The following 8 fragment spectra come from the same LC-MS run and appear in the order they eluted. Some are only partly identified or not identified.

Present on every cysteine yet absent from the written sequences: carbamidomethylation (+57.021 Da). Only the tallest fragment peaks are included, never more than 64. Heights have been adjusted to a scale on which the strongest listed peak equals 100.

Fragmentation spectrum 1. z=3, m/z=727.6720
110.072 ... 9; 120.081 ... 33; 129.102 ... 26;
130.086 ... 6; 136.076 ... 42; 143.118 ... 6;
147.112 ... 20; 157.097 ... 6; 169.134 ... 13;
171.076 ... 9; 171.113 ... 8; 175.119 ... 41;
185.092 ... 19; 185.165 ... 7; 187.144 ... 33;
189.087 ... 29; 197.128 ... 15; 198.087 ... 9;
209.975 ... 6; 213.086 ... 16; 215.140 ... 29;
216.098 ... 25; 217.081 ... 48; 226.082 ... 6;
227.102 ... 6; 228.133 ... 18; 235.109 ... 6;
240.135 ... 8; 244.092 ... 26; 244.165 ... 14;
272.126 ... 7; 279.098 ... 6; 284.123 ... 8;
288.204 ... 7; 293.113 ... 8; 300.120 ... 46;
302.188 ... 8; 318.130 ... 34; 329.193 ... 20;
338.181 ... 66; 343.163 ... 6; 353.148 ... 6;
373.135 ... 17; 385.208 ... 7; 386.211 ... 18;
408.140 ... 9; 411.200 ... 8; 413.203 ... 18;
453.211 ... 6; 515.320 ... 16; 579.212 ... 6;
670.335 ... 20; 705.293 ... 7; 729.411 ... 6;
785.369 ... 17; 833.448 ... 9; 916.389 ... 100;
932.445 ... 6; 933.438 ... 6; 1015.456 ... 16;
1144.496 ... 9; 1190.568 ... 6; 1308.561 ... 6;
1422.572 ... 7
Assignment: SETLVAGVDYEVPNHDDYR as its M+2 isotope (prob. 0.99)
Calculated mass: 2177.9865 Da; Species: Phaeodactylum tricornutum
Peak annotations:
110.072 ... 9 [immonium H]; 120.081 ... 33 [none]; 129.102 ... 26 [GV-CO internal];
130.086 ... 6 [none]; 136.076 ... 42 [immonium Y]; 143.118 ... 6 [VA-CO internal];
147.112 ... 20 [none]; 157.097 ... 6 [GV internal]; 169.134 ... 13 [VP-CO internal];
171.076 ... 9 [none]; 171.113 ... 8 [VA internal]; 175.119 ... 41 [y(1)];
185.092 ... 19 [none]; 185.165 ... 7 [none]; 187.144 ... 33 [TL-CO internal];
189.087 ... 29 [a(2)]; 197.128 ... 15 [VP internal]; 198.087 ... 9 [none];
209.975 ... 6 [none]; 213.086 ... 16 [none]; 215.140 ... 29 [TL internal];
216.098 ... 25 [none]; 217.081 ... 48 [b(2)]; 226.082 ... 6 [none];
227.102 ... 6 [none]; 228.133 ... 18 [VAG internal]; 235.109 ... 6 [none];
240.135 ... 8 [none]; 244.092 ... 26 [none]; 244.165 ... 14 [none];
272.126 ... 7 [GVD internal]; 279.098 ... 6 [DY internal]; 284.123 ... 8 [none];
288.204 ... 7 [none]; 293.113 ... 8 [YE internal]; 300.120 ... 46 [b(3)-H2O];
302.188 ... 8 [none]; 318.130 ... 34 [b(3)]; 329.193 ... 20 [none];
338.181 ... 66 [y(2)]; 343.163 ... 6 [AGVD internal]; 353.148 ... 6 [y(5)^2+];
373.135 ... 17 [none]; 385.208 ... 7 [none]; 386.211 ... 18 [none];
408.140 ... 9 [DYE internal]; 411.200 ... 8 [none]; 413.203 ... 18 [b(4)-H2O];
453.211 ... 6 [y(3)]; 515.320 ... 16 [none]; 579.212 ... 6 [PNHDD internal];
670.335 ... 20 [none]; 705.293 ... 7 [y(5)]; 729.411 ... 6 [none];
785.369 ... 17 [none]; 833.448 ... 9 [none]; 916.389 ... 100 [y(7)];
932.445 ... 6 [none]; 933.438 ... 6 [none]; 1015.456 ... 16 [y(8)];
1144.496 ... 9 [y(9)]; 1190.568 ... 6 [none]; 1308.561 ... 6 [none];
1422.572 ... 7 [none]

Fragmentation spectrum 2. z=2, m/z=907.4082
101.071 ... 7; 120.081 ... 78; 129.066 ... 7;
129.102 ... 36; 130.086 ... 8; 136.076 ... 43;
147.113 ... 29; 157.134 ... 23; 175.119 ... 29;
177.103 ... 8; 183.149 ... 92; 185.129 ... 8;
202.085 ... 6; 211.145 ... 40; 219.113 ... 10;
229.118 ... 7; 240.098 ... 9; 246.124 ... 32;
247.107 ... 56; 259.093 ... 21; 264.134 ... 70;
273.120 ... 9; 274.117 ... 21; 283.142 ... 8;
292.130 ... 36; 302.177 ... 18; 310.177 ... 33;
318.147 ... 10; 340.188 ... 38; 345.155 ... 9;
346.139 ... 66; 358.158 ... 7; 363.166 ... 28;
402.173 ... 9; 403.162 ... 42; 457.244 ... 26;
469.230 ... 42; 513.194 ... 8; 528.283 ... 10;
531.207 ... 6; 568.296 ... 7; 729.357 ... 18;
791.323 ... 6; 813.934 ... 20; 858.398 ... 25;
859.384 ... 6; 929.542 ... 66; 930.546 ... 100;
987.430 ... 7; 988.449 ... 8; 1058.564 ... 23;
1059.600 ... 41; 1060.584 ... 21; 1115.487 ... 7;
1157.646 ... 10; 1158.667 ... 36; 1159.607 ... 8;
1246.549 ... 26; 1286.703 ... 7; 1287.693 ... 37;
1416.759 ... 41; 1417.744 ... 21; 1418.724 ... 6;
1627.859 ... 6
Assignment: QYAGFSTAEESNAFYK as its M+1 isotope (prob. 0.99)
Calculated mass: 1811.8002 Da; Species: Phaeodactylum tricornutum
Peak annotations:
101.071 ... 7 [a(1)]; 120.081 ... 78 [immonium F]; 129.066 ... 7 [none];
129.102 ... 36 [y(1)-H2O]; 130.086 ... 8 [y(1)-NH3]; 136.076 ... 43 [immonium Y];
147.113 ... 29 [y(1)]; 157.134 ... 23 [none]; 175.119 ... 29 [none];
177.103 ... 8 [none]; 183.149 ... 92 [none]; 185.129 ... 8 [none];
202.085 ... 6 [none]; 211.145 ... 40 [none]; 219.113 ... 10 [none];
229.118 ... 7 [none]; 240.098 ... 9 [none]; 246.124 ... 32 [none];
247.107 ... 56 [none]; 259.093 ... 21 [none]; 264.134 ... 70 [a(2)];
273.120 ... 9 [SNA internal]; 274.117 ... 21 [b(2)-H2O]; 283.142 ... 8 [none];
292.130 ... 36 [b(2)]; 302.177 ... 18 [none]; 310.177 ... 33 [y(2)];
318.147 ... 10 [none]; 340.188 ... 38 [none]; 345.155 ... 9 [b(3)-H2O];
346.139 ... 66 [b(3)-NH3]; 358.158 ... 7 [none]; 363.166 ... 28 [b(3)];
402.173 ... 9 [b(4)-H2O]; 403.162 ... 42 [b(4)-NH3]; 457.244 ... 26 [y(3)];
469.230 ... 42 [none]; 513.194 ... 8 [none]; 528.283 ... 10 [y(4)];
531.207 ... 6 [none]; 568.296 ... 7 [none]; 729.357 ... 18 [y(6)];
791.323 ... 6 [none]; 813.934 ... 20 [none]; 858.398 ... 25 [y(7)];
859.384 ... 6 [none]; 929.542 ... 66 [none]; 930.546 ... 100 [none];
987.430 ... 7 [none]; 988.449 ... 8 [none]; 1058.564 ... 23 [none];
1059.600 ... 41 [none]; 1060.584 ... 21 [none]; 1115.487 ... 7 [none];
1157.646 ... 10 [none]; 1158.667 ... 36 [none]; 1159.607 ... 8 [none];
1246.549 ... 26 [y(11)]; 1286.703 ... 7 [none]; 1287.693 ... 37 [none];
1416.759 ... 41 [none]; 1417.744 ... 21 [none]; 1418.724 ... 6 [none];
1627.859 ... 6 [none]

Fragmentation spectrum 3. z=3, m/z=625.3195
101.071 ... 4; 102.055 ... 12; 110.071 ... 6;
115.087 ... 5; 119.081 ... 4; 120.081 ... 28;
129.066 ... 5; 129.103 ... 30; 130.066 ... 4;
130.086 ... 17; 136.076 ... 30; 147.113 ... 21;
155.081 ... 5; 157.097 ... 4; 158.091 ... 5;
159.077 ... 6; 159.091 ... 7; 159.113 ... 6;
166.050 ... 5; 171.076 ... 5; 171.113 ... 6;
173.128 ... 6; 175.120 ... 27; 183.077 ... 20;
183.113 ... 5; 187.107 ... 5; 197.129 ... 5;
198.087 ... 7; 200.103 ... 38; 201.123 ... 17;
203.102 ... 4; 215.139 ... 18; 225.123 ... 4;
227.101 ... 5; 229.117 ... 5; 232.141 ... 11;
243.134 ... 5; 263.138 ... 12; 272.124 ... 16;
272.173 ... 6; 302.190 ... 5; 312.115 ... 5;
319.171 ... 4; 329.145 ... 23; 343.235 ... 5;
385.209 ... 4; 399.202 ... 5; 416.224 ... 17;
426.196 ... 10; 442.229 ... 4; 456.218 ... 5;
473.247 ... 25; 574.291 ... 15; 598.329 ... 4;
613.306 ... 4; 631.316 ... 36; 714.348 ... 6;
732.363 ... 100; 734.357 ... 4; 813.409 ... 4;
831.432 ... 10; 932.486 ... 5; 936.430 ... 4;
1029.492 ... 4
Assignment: AQELGVDLNTVTGTGPSGR as its M+2 isotope (prob. 0.90); or AQELGVDLN(deam)TVTGTGPSGR as its M+1 isotope (prob. 0.10)
Deamidation and a 13C precursor both add about 1 Da.
Calculated mass: 1870.9385 Da; Species: Phaeodactylum tricornutum
Peak annotations under the best match:
101.071 ... 4 [immonium Q]; 102.055 ... 12 [immonium E]; 110.071 ... 6 [none];
115.087 ... 5 [none]; 119.081 ... 4 [none]; 120.081 ... 28 [none];
129.066 ... 5 [none]; 129.103 ... 30 [GV-CO internal]; 130.066 ... 4 [none];
130.086 ... 17 [none]; 136.076 ... 30 [none]; 147.113 ... 21 [none];
155.081 ... 5 [GP internal]; 157.097 ... 4 [GV internal]; 158.091 ... 5 [y(1)-NH3];
159.077 ... 6 [TG internal]; 159.091 ... 7 [none]; 159.113 ... 6 [none];
166.050 ... 5 [none]; 171.076 ... 5 [none]; 171.113 ... 6 [LG internal];
173.128 ... 6 [TV-CO internal]; 175.120 ... 27 [y(1)]; 183.077 ... 20 [b(2)-NH3];
183.113 ... 5 [TV-H2O internal]; 187.107 ... 5 [none]; 197.129 ... 5 [none];
198.087 ... 7 [none]; 200.103 ... 38 [b(2)]; 201.123 ... 17 [TV internal];
203.102 ... 4 [none]; 215.139 ... 18 [EL-CO internal]; 225.123 ... 4 [EL-H2O internal];
227.101 ... 5 [none]; 229.117 ... 5 [DL internal]; 232.141 ... 11 [y(2)];
243.134 ... 5 [EL internal]; 263.138 ... 12 [none]; 272.124 ... 16 [GVD internal];
272.173 ... 6 [none]; 302.190 ... 5 [none]; 312.115 ... 5 [b(3)-NH3];
319.171 ... 4 [y(3)]; 329.145 ... 23 [b(3)]; 343.235 ... 5 [none];
385.209 ... 4 [LGVD internal]; 399.202 ... 5 [y(4)-NH3]; 416.224 ... 17 [y(4)];
426.196 ... 10 [none]; 442.229 ... 4 [b(4)]; 456.218 ... 5 [y(5)-NH3];
473.247 ... 25 [y(5)]; 574.291 ... 15 [y(6)]; 598.329 ... 4 [none];
613.306 ... 4 [y(7)-H2O]; 631.316 ... 36 [y(7)]; 714.348 ... 6 [y(8)-H2O];
732.363 ... 100 [y(8)]; 734.357 ... 4 [none]; 813.409 ... 4 [none];
831.432 ... 10 [y(9)]; 932.486 ... 5 [y(10)]; 936.430 ... 4 [none];
1029.492 ... 4 [y(11)-NH3]

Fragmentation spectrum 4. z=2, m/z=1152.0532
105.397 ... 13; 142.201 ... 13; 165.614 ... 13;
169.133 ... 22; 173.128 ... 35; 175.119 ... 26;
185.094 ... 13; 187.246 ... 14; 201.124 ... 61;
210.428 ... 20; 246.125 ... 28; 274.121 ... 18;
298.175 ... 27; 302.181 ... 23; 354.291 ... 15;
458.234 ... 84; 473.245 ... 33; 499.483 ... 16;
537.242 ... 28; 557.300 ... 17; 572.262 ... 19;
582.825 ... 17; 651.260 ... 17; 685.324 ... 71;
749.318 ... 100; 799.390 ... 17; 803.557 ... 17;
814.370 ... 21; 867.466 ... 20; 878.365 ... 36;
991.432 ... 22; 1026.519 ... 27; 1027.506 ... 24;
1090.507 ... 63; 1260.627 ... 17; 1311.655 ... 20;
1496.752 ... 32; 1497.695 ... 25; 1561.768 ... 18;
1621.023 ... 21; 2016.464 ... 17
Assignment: SLEDPVTGQDGIVIEPDAM(ox)SGR as its M+1 isotope (prob. 0.90)
Calculated mass: 2301.0795 Da; Species: Phaeodactylum tricornutum
Peak annotations:
105.397 ... 13 [none]; 142.201 ... 13 [none]; 165.614 ... 13 [none];
169.133 ... 22 [none]; 173.128 ... 35 [a(2)]; 175.119 ... 26 [y(1)];
185.094 ... 13 [none]; 187.246 ... 14 [none]; 201.124 ... 61 [b(2)];
210.428 ... 20 [none]; 246.125 ... 28 [none]; 274.121 ... 18 [none];
298.175 ... 27 [PVT internal]; 302.181 ... 23 [none]; 354.291 ... 15 [none];
458.234 ... 84 [none]; 473.245 ... 33 [y(5)-CH4SO]; 499.483 ... 16 [none];
537.242 ... 28 [y(5)]; 557.300 ... 17 [none]; 572.262 ... 19 [none];
582.825 ... 17 [none]; 651.260 ... 17 [none]; 685.324 ... 71 [y(7)-CH4SO];
749.318 ... 100 [y(7)]; 799.390 ... 17 [b(8)]; 803.557 ... 17 [none];
814.370 ... 21 [y(8)-CH4SO]; 867.466 ... 20 [none]; 878.365 ... 36 [y(8)];
991.432 ... 22 [y(9)]; 1026.519 ... 27 [y(10)-CH4SO]; 1027.506 ... 24 [none];
1090.507 ... 63 [y(10)]; 1260.627 ... 17 [y(12)]; 1311.655 ... 20 [b(13)];
1496.752 ... 32 [none]; 1497.695 ... 25 [none]; 1561.768 ... 18 [none];
1621.023 ... 21 [none]; 2016.464 ... 17 [none]

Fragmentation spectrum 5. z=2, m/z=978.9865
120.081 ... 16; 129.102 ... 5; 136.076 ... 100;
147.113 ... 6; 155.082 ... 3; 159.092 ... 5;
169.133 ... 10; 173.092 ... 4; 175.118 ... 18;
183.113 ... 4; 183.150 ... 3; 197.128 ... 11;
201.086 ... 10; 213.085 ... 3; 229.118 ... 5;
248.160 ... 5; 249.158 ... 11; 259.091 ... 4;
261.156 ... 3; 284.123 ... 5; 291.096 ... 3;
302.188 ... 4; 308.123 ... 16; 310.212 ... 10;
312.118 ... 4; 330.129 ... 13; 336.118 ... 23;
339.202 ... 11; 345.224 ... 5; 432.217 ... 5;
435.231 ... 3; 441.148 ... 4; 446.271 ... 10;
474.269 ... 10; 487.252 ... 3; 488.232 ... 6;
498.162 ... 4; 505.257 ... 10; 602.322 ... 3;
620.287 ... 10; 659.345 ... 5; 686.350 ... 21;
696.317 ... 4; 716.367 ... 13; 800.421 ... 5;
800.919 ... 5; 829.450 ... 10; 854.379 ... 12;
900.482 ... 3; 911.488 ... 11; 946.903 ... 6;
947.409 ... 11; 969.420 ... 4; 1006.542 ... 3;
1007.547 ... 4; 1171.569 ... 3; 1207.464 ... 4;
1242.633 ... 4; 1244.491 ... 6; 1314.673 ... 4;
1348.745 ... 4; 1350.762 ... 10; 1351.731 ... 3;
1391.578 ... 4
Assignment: EAEEALAAAEAALGGGLGNNK as its M+1 isotope (prob. 0.99)
Calculated mass: 1954.9596 Da; Species: Phaeodactylum tricornutum
Peak annotations:
120.081 ... 16 [none]; 129.102 ... 5 [y(1)-H2O]; 136.076 ... 100 [none];
147.113 ... 6 [y(1)]; 155.082 ... 3 [none]; 159.092 ... 5 [none];
169.133 ... 10 [none]; 173.092 ... 4 [a(2)]; 175.118 ... 18 [none];
183.113 ... 4 [none]; 183.150 ... 3 [none]; 197.128 ... 11 [none];
201.086 ... 10 [b(2)]; 213.085 ... 3 [none]; 229.118 ... 5 [none];
248.160 ... 5 [none]; 249.158 ... 11 [none]; 259.091 ... 4 [none];
261.156 ... 3 [y(2)]; 284.123 ... 5 [none]; 291.096 ... 3 [none];
302.188 ... 4 [none]; 308.123 ... 16 [none]; 310.212 ... 10 [none];
312.118 ... 4 [b(3)-H2O]; 330.129 ... 13 [b(3)]; 336.118 ... 23 [none];
339.202 ... 11 [none]; 345.224 ... 5 [none]; 432.217 ... 5 [y(4)];
435.231 ... 3 [none]; 441.148 ... 4 [none]; 446.271 ... 10 [none];
474.269 ... 10 [none]; 487.252 ... 3 [none]; 488.232 ... 6 [none];
498.162 ... 4 [none]; 505.257 ... 10 [none]; 602.322 ... 3 [y(6)];
620.287 ... 10 [none]; 659.345 ... 5 [y(7)]; 686.350 ... 21 [none];
696.317 ... 4 [b(7)-H2O]; 716.367 ... 13 [y(8)]; 800.421 ... 5 [none];
800.919 ... 5 [none]; 829.450 ... 10 [y(9)]; 854.379 ... 12 [none];
900.482 ... 3 [y(10)]; 911.488 ... 11 [none]; 946.903 ... 6 [none];
947.409 ... 11 [none]; 969.420 ... 4 [none]; 1006.542 ... 3 [none];
1007.547 ... 4 [none]; 1171.569 ... 3 [none]; 1207.464 ... 4 [none];
1242.633 ... 4 [y(14)]; 1244.491 ... 6 [none]; 1314.673 ... 4 [none];
1348.745 ... 4 [none]; 1350.762 ... 10 [none]; 1351.731 ... 3 [none];
1391.578 ... 4 [none]

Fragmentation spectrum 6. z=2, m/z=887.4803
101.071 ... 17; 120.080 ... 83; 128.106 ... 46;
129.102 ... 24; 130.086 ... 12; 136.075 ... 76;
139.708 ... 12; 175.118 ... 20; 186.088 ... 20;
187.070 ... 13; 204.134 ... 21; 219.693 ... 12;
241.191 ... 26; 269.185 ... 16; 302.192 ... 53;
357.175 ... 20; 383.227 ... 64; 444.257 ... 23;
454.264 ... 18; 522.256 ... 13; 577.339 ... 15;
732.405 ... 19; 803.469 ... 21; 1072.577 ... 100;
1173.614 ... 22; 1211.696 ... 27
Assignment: (ac)-LLGGAFTPSGVPTYPVR (prob. 0.40); or other (prob. 0.60)
Peak annotations:
101.071 ... 17 [none]; 120.080 ... 83 [immonium F]; 128.106 ... 46 [a(1)];
129.102 ... 24 [none]; 130.086 ... 12 [none]; 136.075 ... 76 [immonium Y];
139.708 ... 12 [none]; 175.118 ... 20 [y(1)]; 186.088 ... 20 [GGA internal];
187.070 ... 13 [none]; 204.134 ... 21 [none]; 219.693 ... 12 [none];
241.191 ... 26 [a(2)]; 269.185 ... 16 [b(2)]; 302.192 ... 53 [none];
357.175 ... 20 [none]; 383.227 ... 64 [b(4)]; 444.257 ... 23 [none];
454.264 ... 18 [b(5)]; 522.256 ... 13 [none]; 577.339 ... 15 [none];
732.405 ... 19 [y(6)]; 803.469 ... 21 [none]; 1072.577 ... 100 [y(10)];
1173.614 ... 22 [y(11)]; 1211.696 ... 27 [none]

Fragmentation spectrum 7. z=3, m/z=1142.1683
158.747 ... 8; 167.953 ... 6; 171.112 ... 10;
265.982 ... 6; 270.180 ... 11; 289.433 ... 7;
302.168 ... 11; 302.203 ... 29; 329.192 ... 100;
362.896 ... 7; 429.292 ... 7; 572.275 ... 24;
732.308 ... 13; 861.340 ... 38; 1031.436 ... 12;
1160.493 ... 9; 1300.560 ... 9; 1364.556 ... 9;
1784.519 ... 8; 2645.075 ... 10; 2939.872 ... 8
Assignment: VAVIDSGLDDEECVISDELGM(ox)EGIECGGEPGR as its M+1 isotope (prob. 0.90)
Calculated mass: 3422.4800 Da; Species: Phaeodactylum tricornutum
Peak annotations:
158.747 ... 8 [none]; 167.953 ... 6 [none]; 171.112 ... 10 [b(2)];
265.982 ... 6 [none]; 270.180 ... 11 [b(3)]; 289.433 ... 7 [none];
302.168 ... 11 [none]; 302.203 ... 29 [none]; 329.192 ... 100 [y(3)];
362.896 ... 7 [none]; 429.292 ... 7 [none]; 572.275 ... 24 [y(6)];
732.308 ... 13 [y(7)]; 861.340 ... 38 [y(8)]; 1031.436 ... 12 [none];
1160.493 ... 9 [y(11)]; 1300.560 ... 9 [y(13)-CH4SO]; 1364.556 ... 9 [y(13)];
1784.519 ... 8 [none]; 2645.075 ... 10 [none]; 2939.872 ... 8 [none]

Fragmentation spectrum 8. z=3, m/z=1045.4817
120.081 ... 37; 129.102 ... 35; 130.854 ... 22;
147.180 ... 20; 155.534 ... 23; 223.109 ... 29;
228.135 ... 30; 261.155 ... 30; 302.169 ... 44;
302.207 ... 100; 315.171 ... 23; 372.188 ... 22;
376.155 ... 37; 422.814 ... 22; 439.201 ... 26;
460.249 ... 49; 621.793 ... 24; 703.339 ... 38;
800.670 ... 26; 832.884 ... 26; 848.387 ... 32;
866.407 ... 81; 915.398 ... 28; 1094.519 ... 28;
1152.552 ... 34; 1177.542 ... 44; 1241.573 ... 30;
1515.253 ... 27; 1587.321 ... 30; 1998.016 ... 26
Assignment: INSTGTDGKETFNVDDVVM(ox)EVYNEAQNK as its M+1 isotope (prob. 0.85); or INSTGTDGKETFN(deam)VDDVVM(ox)EVYNEAQNK (prob. 0.05)
Deamidation and a 13C precursor both add about 1 Da.
Calculated mass: 3132.4194 Da; Species: Phaeodactylum tricornutum
Peak annotations under the best match:
120.081 ... 37 [immonium F]; 129.102 ... 35 [y(1)-H2O]; 130.854 ... 22 [none];
147.180 ... 20 [none]; 155.534 ... 23 [none]; 223.109 ... 29 [none];
228.135 ... 30 [b(2)]; 261.155 ... 30 [y(2)]; 302.169 ... 44 [none];
302.207 ... 100 [none]; 315.171 ... 23 [b(3)]; 372.188 ... 22 [y(3)-NH3];
376.155 ... 37 [VM(ox)E internal]; 422.814 ... 22 [none]; 439.201 ... 26 [none];
460.249 ... 49 [y(4)]; 621.793 ... 24 [none]; 703.339 ... 38 [y(6)];
800.670 ... 26 [none]; 832.884 ... 26 [none]; 848.387 ... 32 [y(7)-H2O];
866.407 ... 81 [y(7)]; 915.398 ... 28 [none]; 1094.519 ... 28 [y(9)];
1152.552 ... 34 [none]; 1177.542 ... 44 [none]; 1241.573 ... 30 [none];
1515.253 ... 27 [none]; 1587.321 ... 30 [none]; 1998.016 ... 26 [none]

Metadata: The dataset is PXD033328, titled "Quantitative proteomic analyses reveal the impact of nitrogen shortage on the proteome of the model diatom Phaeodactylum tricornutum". Sample organism: Phaeodactylum tricornutum. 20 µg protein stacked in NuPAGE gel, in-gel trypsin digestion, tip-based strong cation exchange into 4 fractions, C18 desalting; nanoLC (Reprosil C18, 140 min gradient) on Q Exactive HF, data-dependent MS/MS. Sample conditions: strain: Pt1 CCMP2561; material: cells; time: 7 days. enzyme=trypsin. Fragmentation was carried out by HCD, with Q Exactive HF as the instrument.